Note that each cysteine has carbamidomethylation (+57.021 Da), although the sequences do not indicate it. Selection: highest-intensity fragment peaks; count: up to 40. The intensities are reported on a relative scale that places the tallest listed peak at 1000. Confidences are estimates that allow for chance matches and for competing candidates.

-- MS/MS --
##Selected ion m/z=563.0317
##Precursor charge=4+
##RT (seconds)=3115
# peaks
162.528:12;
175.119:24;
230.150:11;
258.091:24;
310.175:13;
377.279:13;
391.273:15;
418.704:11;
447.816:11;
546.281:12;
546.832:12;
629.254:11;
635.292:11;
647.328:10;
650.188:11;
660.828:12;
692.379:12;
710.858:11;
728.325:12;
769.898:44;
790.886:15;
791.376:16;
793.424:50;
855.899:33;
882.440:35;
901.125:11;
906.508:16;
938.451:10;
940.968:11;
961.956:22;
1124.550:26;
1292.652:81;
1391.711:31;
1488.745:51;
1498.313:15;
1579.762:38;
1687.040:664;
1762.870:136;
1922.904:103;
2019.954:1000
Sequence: TKPCSHFVPRPIEVCMYK
Estimated confidence: 90%
Modifications: only the fixed ones
Formula: C100H157N27O26S3
Calculated monoisotopic mass: 2248.0955 Da
Mass error: +1.0 ppm
Cleavages seen: 7 of 17
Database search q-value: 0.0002
Residues the ladder does not order: T1-K2, S5-H6, P9-M16, Y17-K18
Labelled peaks: b2 at 230.150 | int. PC at 258.091 | y2 at 310.175 | y12(2+) at 769.898 | y15(2+) at 961.956 | y10 at 1292.652 | y11 at 1391.711 | y14 at 1762.870 | y15 at 1922.904 | y16 at 2019.954

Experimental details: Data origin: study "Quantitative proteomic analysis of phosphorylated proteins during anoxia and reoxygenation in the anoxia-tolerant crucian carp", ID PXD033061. The sample was obtained from Carassius carassius. For digestion, trypsin was used. Instrument for these spectra: Q Exactive.